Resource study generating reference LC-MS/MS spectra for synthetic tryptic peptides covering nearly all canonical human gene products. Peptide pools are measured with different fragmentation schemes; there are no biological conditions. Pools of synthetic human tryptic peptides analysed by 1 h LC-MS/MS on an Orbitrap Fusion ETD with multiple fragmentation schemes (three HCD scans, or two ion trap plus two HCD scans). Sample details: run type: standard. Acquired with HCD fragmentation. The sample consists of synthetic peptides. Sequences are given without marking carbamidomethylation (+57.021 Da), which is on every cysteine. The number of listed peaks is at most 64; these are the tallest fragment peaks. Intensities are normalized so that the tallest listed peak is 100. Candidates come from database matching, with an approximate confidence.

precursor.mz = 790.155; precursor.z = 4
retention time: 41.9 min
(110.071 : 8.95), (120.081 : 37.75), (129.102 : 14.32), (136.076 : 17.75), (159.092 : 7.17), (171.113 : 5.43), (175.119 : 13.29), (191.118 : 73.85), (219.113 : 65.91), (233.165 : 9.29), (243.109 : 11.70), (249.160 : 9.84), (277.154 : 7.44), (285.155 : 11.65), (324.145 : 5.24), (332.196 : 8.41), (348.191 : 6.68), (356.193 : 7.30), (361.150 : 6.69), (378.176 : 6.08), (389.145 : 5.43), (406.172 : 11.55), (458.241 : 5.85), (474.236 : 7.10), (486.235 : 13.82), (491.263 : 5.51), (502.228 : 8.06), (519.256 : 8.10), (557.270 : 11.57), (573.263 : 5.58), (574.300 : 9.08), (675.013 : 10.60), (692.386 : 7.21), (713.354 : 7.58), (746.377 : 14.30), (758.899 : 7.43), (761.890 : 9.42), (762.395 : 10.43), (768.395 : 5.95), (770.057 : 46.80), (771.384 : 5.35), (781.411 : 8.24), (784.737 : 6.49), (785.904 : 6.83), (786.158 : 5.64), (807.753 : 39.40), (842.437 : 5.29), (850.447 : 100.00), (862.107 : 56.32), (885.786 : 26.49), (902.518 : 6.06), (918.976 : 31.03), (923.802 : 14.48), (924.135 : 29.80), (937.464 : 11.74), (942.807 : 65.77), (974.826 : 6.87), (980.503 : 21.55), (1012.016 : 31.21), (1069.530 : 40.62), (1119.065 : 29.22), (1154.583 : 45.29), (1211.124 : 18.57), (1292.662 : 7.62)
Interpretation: AFIGNAYIAVDWHPTALHLRYQTSQER (firm, 99%)
Cleavages seen: 13 of 26
Neutral mass: 3156.591 Da
Explained peaks:
| m/z | ion |
|---|---|
| 175.119 | y_1 |
| 519.256 | y_4 |
| 918.976 | y_15++ |
| 1012.016 | y_16++ |
| 675.013 | y_16+++ |
| 1069.530 | y_17++ |
| 713.354 | y_17+++ |
| 1119.065 | y_18++ |
| 746.377 | y_18+++ |
| 1154.583 | y_19++ |
| 770.057 | y_19+++ |
| 1211.124 | y_20++ |
| 807.753 | y_20+++ |
| 1292.662 | y_21++ |
| 862.107 | y_21+++ |
| 885.786 | y_22+++ |
| 923.802 | y_23+++ |
| 942.807 | y_24+++ |
| 980.503 | y_25+++ |
| 219.113 | b_2 |
| 332.196 | b_3 |
| 574.300 | b_6 |
| 850.447 | b_8 |
| 502.228 | y_4-NH3 |
| 486.235 | b_5-NH3 |
| 557.270 | b_6-NH3 |
| 191.118 | a_2 |
| 785.904 | precursor-NH3++++ |
| 171.113 | int IG |
| 243.109 | int GNA |
| 249.160 | int YI-CO |
| 277.154 | int YI |
| 285.155 | int IGN |
| 324.145 | int WH |
| 348.191 | int AYI |
| 356.193 | int IGNA |
| 406.172 | int GNAY |
| 110.071 | imm(H) |
| 120.081 | imm(F) |
| 136.076 | imm(Y) |
| 159.092 | imm(W) |
| 786.158 | precursor-NH3++++ M+1 |
| 924.135 | y_23+++ M+1 |